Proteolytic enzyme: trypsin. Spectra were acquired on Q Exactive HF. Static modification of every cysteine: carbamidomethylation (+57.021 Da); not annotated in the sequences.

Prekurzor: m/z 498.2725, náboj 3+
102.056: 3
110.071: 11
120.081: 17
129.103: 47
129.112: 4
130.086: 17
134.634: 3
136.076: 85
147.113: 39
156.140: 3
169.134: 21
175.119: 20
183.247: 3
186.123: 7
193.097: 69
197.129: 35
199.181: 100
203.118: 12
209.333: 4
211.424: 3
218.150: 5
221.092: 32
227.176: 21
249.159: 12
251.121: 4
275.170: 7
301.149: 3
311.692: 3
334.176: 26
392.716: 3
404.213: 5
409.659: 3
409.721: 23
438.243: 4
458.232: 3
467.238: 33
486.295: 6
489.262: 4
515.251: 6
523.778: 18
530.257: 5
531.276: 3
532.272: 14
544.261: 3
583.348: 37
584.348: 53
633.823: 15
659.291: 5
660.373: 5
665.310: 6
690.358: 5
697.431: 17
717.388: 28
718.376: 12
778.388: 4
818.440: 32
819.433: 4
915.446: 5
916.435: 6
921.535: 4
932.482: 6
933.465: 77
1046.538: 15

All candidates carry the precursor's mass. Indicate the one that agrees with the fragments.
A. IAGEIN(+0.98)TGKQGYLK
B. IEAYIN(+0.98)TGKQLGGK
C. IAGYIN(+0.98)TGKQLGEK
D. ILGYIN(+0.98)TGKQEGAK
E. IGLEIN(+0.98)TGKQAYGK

D fits best.

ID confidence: very strong, 99%
Marked peaks: 102.056 is Imm-E, 129.103 is y1-H2O, 130.086 is y1-NH3, 136.076 is Imm-Y, 147.113 is y1, 186.123 is internal GK, 193.097 is internal GY-CO, 199.181 is a2, 218.150 is y2, 221.092 is internal GY, 227.176 is b2, 275.170 is y3, 334.176 is internal LGY, 404.213 is y4, 409.721 is y8 2+, 458.232 is y9-H2O 2+, 467.238 is y9 2+, 515.251 is y5-NH3, 523.778 is y10 2+, 532.272 is y5, 633.823 is y12 2+, 660.373 is y6, 690.358 is y13 2+, 717.388 is y7, 818.440 is y8, 915.446 is y9-H2O, 916.435 is y9-NH3, 933.465 is y9, 1046.538 is y10